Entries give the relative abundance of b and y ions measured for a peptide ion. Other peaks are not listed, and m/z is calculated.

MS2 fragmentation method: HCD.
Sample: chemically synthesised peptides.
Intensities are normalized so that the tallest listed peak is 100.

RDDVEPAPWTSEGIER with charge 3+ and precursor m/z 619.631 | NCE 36
175.12 12 y1
272.14 3 b2
304.16 4 y2
308.14 3 b5^2
356.67 3 b6^2
387.16 18 b3
440.71 2 b8^2
474.27 25 y4
486.23 18 b4
489.24 1 y8^2
537.76 9 y9^2
603.31 10 y5
615.27 100 b5
690.34 36 y6
712.33 6 b6
783.36 80 b7
791.39 73 y7
793.38 2 y14^2
977.47 34 y8
1074.52 38 y9

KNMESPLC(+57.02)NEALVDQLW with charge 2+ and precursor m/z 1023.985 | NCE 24
205.10 12 y1
243.15 1 b2
318.18 37 y2
374.19 3 b3
446.24 8 y3
503.23 14 b4
561.27 15 y4
590.26 33 b5
602.26 3 b10^2
637.78 7 b11^2
660.34 11 y5
687.31 3 b6
694.32 18 b12^2
743.86 27 b13^2
773.42 7 y6
800.40 12 b7
801.37 22 b14^2
844.46 5 y7
865.40 67 b15^2
921.94 100 b16^2
960.43 10 b8
973.50 3 y8
1074.47 4 b9
1087.54 3 y9
1203.51 11 b10
1247.57 3 y10
1274.55 12 b11
1387.63 16 b12
1457.71 5 y12
1486.70 16 b13

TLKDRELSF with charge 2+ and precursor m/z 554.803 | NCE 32
166.09 35 y1
215.14 26 b2
253.12 34 y2
307.68 2 b5^2
372.21 9 b6^2
428.75 11 b7^2
447.74 70 y7^2
458.26 8 b4
472.26 17 b8^2
504.28 24 y8^2
614.36 5 b5
651.35 14 y5
743.40 7 b6
766.37 46 y6
856.49 13 b7
894.47 100 y7
943.52 6 b8
1007.55 5 y8

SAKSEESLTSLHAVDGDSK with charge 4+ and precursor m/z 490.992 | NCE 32
147.11 28 y1
159.08 14 b2
234.14 91 y2
252.13 2 b5^2
287.17 5 b3
316.65 9 b6^2
346.17 3 y7^2
360.16 8 b7^2
374.20 10 b4
377.19 3 y11^3
406.19 25 y4
414.70 50 y8^2
414.88 3 y12^3
467.23 7 b9^2
471.24 16 y9^2
503.25 21 b5
514.75 34 y10^2
521.22 23 y5
565.28 100 y11^2
601.63 2 y17^3
620.29 25 y6
621.82 20 y12^2
625.31 2 y18^3
632.29 24 b6
665.34 18 y13^2
691.33 61 y7
719.32 35 b7
720.87 3 b14^2
828.38 36 y8
832.40 4 b8
837.89 3 y16^2
941.47 6 y9
1028.50 6 y10
1129.55 3 y11

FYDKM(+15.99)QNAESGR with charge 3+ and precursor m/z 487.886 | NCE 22
232.14 1 y2
260.13 1 y5^2
311.14 14 b2
319.17 11 y3
415.18 2 b6^2
426.17 3 b3
448.22 22 y4
454.70 1 y8^2
472.20 10 b7^2
507.72 10 b8^2
518.75 8 y9^2
519.25 18 y5
572.24 2 b9^2
576.26 100 y10^2
633.30 4 y6
657.79 30 y11^2

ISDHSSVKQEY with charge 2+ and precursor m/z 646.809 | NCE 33
182.08 83 y1
201.12 15 b2
311.12 13 y2
316.15 5 b3
427.72 8 b8^2
439.18 19 y3
453.21 44 b4
489.24 48 y8^2
491.75 54 b9^2
540.24 48 b5
546.75 24 y9^2
556.27 80 b10^2
567.28 54 y4
590.27 64 y10^2
627.27 44 b6
666.35 12 y5
726.34 100 b7
753.38 20 y6
840.41 42 y7
854.44 45 b8
977.47 17 y8
982.50 17 b9
1092.50 10 y9
1111.54 5 b10
1179.53 12 y10

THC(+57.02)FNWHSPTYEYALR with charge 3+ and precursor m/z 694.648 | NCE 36
175.12 22 y1
239.11 63 b2
288.20 2 y2
359.24 4 y3
399.14 16 b3
492.20 5 b7^2
506.76 2 y8^2
522.30 25 y4
535.72 2 b8^2
546.21 2 b4
618.80 2 y10^2
651.35 14 y5
660.26 13 b5
814.41 23 y6
846.34 14 b6
915.46 19 y7
922.41 2 y14^2
1012.51 100 y8
1099.54 57 y9
1236.60 13 y10
1422.68 2 y11